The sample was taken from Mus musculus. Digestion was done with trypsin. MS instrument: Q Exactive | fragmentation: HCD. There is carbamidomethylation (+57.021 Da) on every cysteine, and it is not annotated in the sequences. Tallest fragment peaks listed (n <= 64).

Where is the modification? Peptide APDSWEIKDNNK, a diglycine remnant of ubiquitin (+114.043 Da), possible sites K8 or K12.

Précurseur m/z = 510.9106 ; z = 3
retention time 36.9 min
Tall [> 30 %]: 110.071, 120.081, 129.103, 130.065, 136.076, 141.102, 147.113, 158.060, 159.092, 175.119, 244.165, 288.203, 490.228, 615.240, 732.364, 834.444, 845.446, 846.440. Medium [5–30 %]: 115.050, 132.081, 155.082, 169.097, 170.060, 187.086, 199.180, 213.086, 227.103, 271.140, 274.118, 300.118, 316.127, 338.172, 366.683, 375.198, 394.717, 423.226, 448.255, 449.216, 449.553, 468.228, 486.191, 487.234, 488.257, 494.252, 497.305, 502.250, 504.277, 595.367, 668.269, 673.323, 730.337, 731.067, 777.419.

So it is K8: APDSWEIK[+114.0429]DNNK. The observation of y1 at 147.113 and y4 at 490.228 is consistent with K8 and inconsistent with K12.

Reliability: very strong
Fragment ions:
ion	m/z
y1	147.11
y3	375.20
y4	490.23
y5	732.36
y5++	366.68
y6	845.45
y6++	423.23
y11++	730.34
y11+++	487.23
b2	169.10
y1-H2O	129.10
b6-H2O	668.27
a2	141.10
internal PDS	300.12
internal PDSWE	615.24
imm. W	159.09